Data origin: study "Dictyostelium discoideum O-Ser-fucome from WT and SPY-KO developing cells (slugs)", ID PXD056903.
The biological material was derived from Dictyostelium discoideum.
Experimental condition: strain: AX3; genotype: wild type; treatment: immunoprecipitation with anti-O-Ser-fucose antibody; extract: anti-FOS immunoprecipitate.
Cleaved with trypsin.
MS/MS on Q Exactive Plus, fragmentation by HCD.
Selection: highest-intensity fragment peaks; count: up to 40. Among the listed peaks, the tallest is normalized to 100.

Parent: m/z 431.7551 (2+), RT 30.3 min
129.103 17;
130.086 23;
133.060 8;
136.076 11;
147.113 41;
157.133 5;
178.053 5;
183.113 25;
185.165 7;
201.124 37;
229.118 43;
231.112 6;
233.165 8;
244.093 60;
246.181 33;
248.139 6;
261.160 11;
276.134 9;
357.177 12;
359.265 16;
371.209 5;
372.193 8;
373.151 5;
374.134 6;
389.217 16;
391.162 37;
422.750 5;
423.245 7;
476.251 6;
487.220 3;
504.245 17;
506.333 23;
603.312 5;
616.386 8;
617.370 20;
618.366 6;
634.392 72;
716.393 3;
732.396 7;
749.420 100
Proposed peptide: LDQFLVK
Est. probability: 99%
Elemental formula: C41H67N9O11
Monoisotopic mass: 861.4960 Da
Intensity explained: 85%
Cleavages seen: 6 of 6
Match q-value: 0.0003
Protein: RCR-type E3 ubiquitin transferase (DDB_G0284853, Q54P29)
Protein positions: 2079-2085
Taxon: Dictyostelium discoideum
Order taken from the database: none
Peaks accounted for: [(129.103, "y(1)-H2O"), (130.086, "y(1)-NH3"), (147.113, "y(1)"), (201.124, "a(2)"), (229.118, "b(2)"), (233.165, "internal FL-CO"), (244.093, "internal DQ"), (246.181, "y(2)"), (248.139, "internal QF-CO"), (261.160, "internal FL"), (276.134, "internal QF"), (357.177, "b(3)"), (359.265, "y(3)"), (389.217, "internal QFL"), (391.162, "internal DQF"), (422.750, "prec-H2O^2+"), (423.245, "prec-NH3^2+"), (476.251, "a(4)"), (487.220, "b(4)-NH3"), (504.245, "b(4)"), (506.333, "y(4)"), (617.370, "y(5)-NH3"), (634.392, "y(5)"), (716.393, "b(6)"), (732.396, "y(6)-NH3"), (749.420, "y(6)")]